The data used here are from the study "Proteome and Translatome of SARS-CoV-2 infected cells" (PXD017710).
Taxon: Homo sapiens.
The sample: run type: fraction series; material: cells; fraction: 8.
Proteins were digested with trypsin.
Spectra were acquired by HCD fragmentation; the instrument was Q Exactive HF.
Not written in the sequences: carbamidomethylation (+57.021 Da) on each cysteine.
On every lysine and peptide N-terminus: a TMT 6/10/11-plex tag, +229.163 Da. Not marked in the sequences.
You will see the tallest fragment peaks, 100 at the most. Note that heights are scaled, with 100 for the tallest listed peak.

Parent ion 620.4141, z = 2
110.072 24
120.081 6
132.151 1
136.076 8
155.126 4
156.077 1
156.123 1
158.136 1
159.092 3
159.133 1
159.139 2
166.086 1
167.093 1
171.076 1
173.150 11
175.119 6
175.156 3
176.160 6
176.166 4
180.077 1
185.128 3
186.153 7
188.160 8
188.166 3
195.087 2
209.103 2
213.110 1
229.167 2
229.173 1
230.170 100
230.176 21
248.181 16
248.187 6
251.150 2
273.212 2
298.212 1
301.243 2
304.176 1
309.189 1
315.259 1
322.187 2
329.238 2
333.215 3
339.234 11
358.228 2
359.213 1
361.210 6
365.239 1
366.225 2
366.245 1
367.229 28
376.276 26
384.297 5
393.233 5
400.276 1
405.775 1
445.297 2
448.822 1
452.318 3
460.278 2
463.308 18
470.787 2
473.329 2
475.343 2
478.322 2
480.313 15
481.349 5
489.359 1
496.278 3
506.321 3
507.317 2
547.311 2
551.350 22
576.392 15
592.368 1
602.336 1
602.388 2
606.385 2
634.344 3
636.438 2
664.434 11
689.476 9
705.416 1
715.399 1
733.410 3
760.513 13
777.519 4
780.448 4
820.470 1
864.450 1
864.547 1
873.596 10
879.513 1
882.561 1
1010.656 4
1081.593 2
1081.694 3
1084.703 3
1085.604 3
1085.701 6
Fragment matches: cleaved tag at 230.170; b1 at 367.229; y1 at 376.276; imm(H) at 110.072; b3 at 551.350; y2 at 463.308; b2 at 480.313; y3 at 576.392; y5 at 760.513; a1 at 339.234; b4 at 664.434; y6 at 873.596; y4 at 689.476; b5 at 777.519; a2 at 452.318; a4 at 636.438; y2-H2O at 445.297; int. LAI at 298.212; b6 at 864.547
Proposed sequence: HLAILSK
ID confidence: confident
Modified residues: only the fixed ones
Elemental formula: C52[13C]8H104N12[15N]2O13
Calculated monoisotopic mass: 1238.8116 Da
Error: +1.6 ppm
Explained intensity: 56%
Bonds covered: 6 of 6
Order not shown by the fragments: none